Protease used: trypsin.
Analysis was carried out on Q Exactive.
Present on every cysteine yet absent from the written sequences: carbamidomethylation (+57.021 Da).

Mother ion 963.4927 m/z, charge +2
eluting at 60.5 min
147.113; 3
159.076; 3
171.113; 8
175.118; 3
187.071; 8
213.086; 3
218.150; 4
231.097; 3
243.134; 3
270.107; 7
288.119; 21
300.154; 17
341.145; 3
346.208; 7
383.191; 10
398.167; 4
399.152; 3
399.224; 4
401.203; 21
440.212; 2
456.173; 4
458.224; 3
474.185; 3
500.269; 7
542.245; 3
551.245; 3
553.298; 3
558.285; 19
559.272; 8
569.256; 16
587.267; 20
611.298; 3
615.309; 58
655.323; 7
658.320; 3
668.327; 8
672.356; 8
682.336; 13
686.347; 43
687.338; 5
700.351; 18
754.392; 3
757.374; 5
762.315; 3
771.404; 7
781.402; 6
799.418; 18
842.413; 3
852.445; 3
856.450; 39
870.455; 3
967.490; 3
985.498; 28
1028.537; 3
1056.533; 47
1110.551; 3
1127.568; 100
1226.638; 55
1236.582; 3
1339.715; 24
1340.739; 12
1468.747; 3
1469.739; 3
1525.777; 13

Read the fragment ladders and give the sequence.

The neutral mass calculated from the precursor m/z 963.4927 and charge 2+ is 1924.971 Da.

y series | from C-terminus | start H2O + H+ (19.018):
y1 147.113: +128.095 = K
y2 218.150: +71.037 = A
y3 346.208: +128.058 = Q
y5 558.285: +212.077 = a gap that fits D + P (order open)
y6 615.309: +57.024 = G
y7 686.347: +71.038 = A
y9 856.450: +170.103 = a gap that fits A + V, or G + L/I (order open)
y10 985.498: +129.048 = E
y11 1056.533: +71.035 = A
y13 1226.638: +170.105 = a gap that fits A + V, or G + L/I (order open)
y14 1339.715: +113.077 = L/I
y ion 1525.777: +186.062 = a gap that fits W, or A + D, or E + G (order open)
Remainder from the last y ion to MH+: 400.20 = a gap (residues unknown)

b series, N-terminal end first, starting from the mass of a proton (1.007):
b2 171.113: +170.106 = a gap that fits A + V, or G + L/I (order open)
b3 300.154: +129.041 = E
b4 401.203: +101.049 = T
b5 458.224: +57.021 = G
b6 587.267: +129.043 = E
b7 700.351: +113.084 = L/I
b8 799.418: +99.067 = V
b9 870.455: +71.037 = A

Putting the steps together: [170.106]ETGELVAAE[170.103]AG[212.077]QAK. This is not a full sequence. Any L could be I.

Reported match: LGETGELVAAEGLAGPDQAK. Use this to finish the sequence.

The gap of 170.106 is LG, calculated 170.106.
The gap of 170.103 is GL, calculated 170.106.
The gap of 212.077 is PD, calculated 212.080.
The peptide's calculated mass is 1924.974 Da.

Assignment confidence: 0.99
Fragment matches: y1 147.113 | y2 218.150 | y3 346.208 | y5 558.285 | y6 615.309 | y7 686.347 | y9 856.450 | y10 985.498 | y11 1056.533 | y13 1226.638 | y14 1339.715 | y16 1525.777 | b2 171.113 | b3 300.154 | b4 401.203 | b5 458.224 | b6 587.267 | b7 700.351 | b8 799.418 | b9 870.455 | y10-H2O 967.490 | y12-NH3 1110.551 | y16-H2O^2+ 754.392 | b4-H2O 383.191 | b5-H2O 440.212 | b6-H2O 569.256 | b7-H2O 682.336 | b8-H2O 781.402 | b9-H2O 852.445 | a6 559.272 | a7 672.356 | int TG 159.076 | int GE 187.071 | int PD 213.086 | int ET 231.097 | int EL 243.134 | int GPD 270.107 | int GET 288.119 | int PDQ 341.145 | int GPDQ 398.167 | int GELV 399.224